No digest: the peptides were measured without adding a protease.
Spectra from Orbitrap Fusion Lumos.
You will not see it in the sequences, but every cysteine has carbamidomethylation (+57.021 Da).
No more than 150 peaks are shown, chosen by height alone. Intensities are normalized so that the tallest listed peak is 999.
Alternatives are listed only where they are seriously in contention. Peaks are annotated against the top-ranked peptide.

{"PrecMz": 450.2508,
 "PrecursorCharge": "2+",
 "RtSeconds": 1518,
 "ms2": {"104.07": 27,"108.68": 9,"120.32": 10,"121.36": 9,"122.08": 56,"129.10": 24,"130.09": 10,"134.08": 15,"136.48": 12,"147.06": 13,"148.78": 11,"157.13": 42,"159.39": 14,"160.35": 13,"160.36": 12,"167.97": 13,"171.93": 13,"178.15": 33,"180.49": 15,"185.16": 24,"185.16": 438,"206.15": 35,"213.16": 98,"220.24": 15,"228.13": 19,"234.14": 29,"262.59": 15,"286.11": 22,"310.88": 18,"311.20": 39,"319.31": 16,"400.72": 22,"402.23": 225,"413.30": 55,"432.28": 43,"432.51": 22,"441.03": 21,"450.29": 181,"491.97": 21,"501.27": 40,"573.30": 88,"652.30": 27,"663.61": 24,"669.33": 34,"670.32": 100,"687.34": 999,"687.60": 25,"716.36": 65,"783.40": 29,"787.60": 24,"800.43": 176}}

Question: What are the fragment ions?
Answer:
- 234.14: y2
- 402.23: y4
- 573.30: y6
- 687.34: y7
- 800.43: y8
- 400.72: y8 2+
- 213.16: b2
- 129.10: y1-H2O
- 130.09: y1-NH3
- 669.33: y7-H2O
- 670.32: y7-NH3
- 783.40: y8-NH3
- 185.16: a2
- 228.13: int(IN)
- 286.11: int(NGN)

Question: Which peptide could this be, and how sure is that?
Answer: VINGNPASK
Estimated probability: 0.99

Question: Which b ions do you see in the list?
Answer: b2.

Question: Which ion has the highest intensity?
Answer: The ion observed at m/z 687.34 is y7. It represents the last 7 residues (NGNPASK), charge 1+.

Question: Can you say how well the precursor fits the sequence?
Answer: m/z (calc) = 450.2509; error = -0.2 ppm.

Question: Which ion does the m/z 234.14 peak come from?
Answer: It is y2 at m/z 234.14: the last 2 residues (SK), charge 1+.